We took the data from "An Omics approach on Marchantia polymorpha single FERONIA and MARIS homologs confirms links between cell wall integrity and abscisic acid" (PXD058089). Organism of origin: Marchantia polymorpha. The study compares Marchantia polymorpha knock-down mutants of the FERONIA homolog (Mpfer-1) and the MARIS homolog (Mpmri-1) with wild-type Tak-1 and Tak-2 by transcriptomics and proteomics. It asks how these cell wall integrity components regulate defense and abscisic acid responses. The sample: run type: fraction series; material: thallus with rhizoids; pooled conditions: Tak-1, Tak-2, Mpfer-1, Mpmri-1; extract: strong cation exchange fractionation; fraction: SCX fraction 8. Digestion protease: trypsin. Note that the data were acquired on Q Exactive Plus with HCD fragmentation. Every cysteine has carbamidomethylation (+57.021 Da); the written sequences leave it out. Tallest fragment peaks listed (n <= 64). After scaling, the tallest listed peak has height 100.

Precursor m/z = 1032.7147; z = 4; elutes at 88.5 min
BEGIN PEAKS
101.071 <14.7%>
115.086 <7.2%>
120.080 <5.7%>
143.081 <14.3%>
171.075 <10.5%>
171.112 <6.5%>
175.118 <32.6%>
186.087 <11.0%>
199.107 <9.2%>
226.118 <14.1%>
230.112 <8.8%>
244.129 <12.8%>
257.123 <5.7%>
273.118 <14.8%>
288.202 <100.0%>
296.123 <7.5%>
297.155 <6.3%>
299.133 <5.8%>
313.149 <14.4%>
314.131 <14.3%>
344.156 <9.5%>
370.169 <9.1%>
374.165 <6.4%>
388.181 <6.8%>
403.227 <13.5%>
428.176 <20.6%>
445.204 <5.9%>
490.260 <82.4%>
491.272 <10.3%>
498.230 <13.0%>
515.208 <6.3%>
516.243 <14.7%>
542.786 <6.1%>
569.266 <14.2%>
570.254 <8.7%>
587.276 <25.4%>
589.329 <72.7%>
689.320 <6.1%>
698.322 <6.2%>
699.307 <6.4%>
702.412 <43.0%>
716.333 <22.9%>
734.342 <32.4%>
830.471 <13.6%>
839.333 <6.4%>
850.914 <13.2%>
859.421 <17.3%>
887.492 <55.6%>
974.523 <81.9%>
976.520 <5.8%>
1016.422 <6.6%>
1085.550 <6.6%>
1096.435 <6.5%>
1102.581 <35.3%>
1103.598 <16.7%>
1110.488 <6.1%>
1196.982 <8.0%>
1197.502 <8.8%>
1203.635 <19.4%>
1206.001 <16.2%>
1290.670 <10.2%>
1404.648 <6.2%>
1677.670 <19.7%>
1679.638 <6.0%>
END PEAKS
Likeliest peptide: AATSGQAFPQAVFDHWEM(ox)MSSDPTDNSTQSGQIVSDIR
Probability: 0.50
Could also be: AATSGQAFPQAVFDHWEMM(ox)SSDPTDNSTQSGQIVSDIR (0.50)
Protein: Tr-type G domain-containing protein (AXG93_1040s1360, A0A176VGF7); Location: 787-824; Precursor neutral mass: 4126.830 Da
Annotation, taking the likeliest candidate: 101.07 [imm(Q)], 115.09 [a2], 120.08 [imm(F)], 143.08 [b2], 171.11 [AV internal], 175.12 [y1], 186.09 [GQ internal], 199.11 [PT internal], 226.12 [b3-H2O], 230.11 [TQ internal], 244.13 [b3], 257.12 [GQA internal], 273.12 [SGQ internal], 288.20 [y2], 296.12 [DPT-H2O internal], 297.16 [PQA internal], 313.15 [b4-H2O], 314.13 [DPT internal], 344.16 [SGQA internal], 370.17 [b5-H2O], 374.17 [TSGQ internal], 388.18 [b5], 403.23 [y3], 428.18 [PTDN internal], 490.26 [y4], 498.23 [b6-H2O], 515.21 [PTDNS internal], 516.24 [b6], 542.79 [y10-H2O++], 569.27 [b7-H2O], 570.25 [b7-NH3], 587.28 [b7], 589.33 [y5], 702.41 [y6], 716.33 [b8-H2O], 734.34 [b8], 830.47 [y7], 859.42 [y16++], 887.49 [y8], 974.52 [y9], 1085.55 [y10-NH3], 1102.58 [y10], 1203.64 [y11], 1206.00 [b22++], 1290.67 [y12]